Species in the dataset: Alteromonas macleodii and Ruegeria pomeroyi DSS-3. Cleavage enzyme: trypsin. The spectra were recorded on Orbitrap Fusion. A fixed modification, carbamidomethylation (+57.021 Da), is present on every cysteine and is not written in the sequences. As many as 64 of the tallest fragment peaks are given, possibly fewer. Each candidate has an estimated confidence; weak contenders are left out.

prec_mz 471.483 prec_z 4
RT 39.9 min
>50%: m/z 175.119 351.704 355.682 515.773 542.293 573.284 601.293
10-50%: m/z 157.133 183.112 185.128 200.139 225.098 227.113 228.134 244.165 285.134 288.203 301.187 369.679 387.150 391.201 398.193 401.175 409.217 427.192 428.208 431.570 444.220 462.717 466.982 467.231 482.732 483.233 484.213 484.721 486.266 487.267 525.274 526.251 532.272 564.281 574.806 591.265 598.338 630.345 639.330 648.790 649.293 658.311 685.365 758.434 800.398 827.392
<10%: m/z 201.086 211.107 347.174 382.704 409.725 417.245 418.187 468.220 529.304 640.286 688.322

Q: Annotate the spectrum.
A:
m/z 351.704: y7++
m/z 515.773: y11++
m/z 601.293: b5+
m/z 573.284: y12++
m/z 175.119: y1+
m/z 427.192: b7++
m/z 467.231: precursor-NH3++++
m/z 409.217: y8++
m/z 484.213: b9++
m/z 487.267: y10++
m/z 369.679: b6++
m/z 228.134: int(GGL)
m/z 227.113: b2-NH3+
m/z 466.982: precursor-H2O++++
m/z 591.265: b11++
m/z 486.266: b4+
m/z 428.208: y13+++
m/z 598.338: y6-NH3+
m/z 564.281: y12-H2O++
m/z 800.398: y8-NH3+
m/z 685.365: y7-NH3+
m/z 285.134: b7+++
m/z 418.187: b7-H2O++

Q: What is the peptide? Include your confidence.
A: SRIEDHDGGVDSGGGLRR
Reliability: very strong
Other contenders: none found

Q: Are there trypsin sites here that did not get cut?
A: Uncut after R2 and R17; total 2.

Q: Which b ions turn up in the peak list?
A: b4, b5, b6, b7, b9 and b11.